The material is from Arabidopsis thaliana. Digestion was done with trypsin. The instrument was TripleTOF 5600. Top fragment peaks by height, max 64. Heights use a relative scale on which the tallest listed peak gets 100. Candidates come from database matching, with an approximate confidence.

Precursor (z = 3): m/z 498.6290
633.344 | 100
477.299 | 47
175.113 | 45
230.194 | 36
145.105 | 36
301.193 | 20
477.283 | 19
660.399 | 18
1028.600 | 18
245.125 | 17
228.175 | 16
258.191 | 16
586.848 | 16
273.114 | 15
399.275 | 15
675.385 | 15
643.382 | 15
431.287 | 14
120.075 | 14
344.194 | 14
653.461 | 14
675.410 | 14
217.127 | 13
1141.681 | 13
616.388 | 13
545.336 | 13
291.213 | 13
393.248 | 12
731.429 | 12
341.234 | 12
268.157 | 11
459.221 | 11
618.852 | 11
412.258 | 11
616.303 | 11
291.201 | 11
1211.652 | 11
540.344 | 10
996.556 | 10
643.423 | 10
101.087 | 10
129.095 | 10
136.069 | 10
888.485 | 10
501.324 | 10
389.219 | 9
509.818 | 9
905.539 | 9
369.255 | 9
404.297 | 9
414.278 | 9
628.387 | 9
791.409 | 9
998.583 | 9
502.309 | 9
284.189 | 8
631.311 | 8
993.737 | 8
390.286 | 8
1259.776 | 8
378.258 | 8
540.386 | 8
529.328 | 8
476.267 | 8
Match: [+144.1021]-IM[+15.9949]ALK[+144.1021]PFVDR (very strong)
Mods: an iTRAQ 4-plex tag on the N-terminus, oxidation on M2 and an iTRAQ 4-plex tag on K5
Molecular formula: C63[13C]6H116N16[15N]2O16S
Theoretical neutral mass: 1492.8679 Da
Cleavages seen: 7 of 9
Order not fixed by the main ion series: P6-F7, V8-D9
Peak identities: b1 at 258.191 | b2-CH4SO at 341.234 | y3 at 389.219 | b5(2+) at 431.287 | b3 at 476.267 | parent-CH4SO(3+) at 477.299 | y7(2+) at 509.818 | y8(2+) at 545.336 | y9(2+) at 618.852 | y5 at 633.344 | b9(2+) at 660.399 | y6 at 905.539